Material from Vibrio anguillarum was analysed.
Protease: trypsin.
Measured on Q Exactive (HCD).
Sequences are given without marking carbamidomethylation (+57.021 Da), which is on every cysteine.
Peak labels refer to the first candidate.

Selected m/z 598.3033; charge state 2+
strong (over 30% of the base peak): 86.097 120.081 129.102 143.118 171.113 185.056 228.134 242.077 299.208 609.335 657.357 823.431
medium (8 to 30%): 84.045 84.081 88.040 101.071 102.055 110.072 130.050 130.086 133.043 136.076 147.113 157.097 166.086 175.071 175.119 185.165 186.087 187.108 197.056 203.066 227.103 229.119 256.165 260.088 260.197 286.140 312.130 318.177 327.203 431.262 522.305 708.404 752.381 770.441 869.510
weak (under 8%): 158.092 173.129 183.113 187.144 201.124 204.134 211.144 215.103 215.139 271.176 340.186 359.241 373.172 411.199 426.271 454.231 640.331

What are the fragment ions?
m/z 175.119: y1
m/z 359.241: y3
m/z 522.305: y4
m/z 609.335: y5
m/z 708.404: y6
m/z 823.431: y7
m/z 203.066: b2
m/z 260.088: b3
m/z 373.172: b4
m/z 158.092: y1-NH3
m/z 271.176: y2-NH3
m/z 185.056: b2-H2O
m/z 242.077: b3-H2O
m/z 88.040: a1
m/z 175.071: a2
m/z 286.140: internal GLD
m/z 86.097: L/I immonium
m/z 136.076: Y immonium

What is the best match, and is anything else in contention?
DSGLDVSYALR
Probability: 0.99
Probable second peptide in the scan: AVGVVIPELNGK/2 at m/z 598.36, with y1 147.113, b2 171.113, y2 204.134, b3 228.134, y3 318.177, b4 327.203, b5 426.271, y4 431.262, y6 657.357, y7 770.441, y8 869.510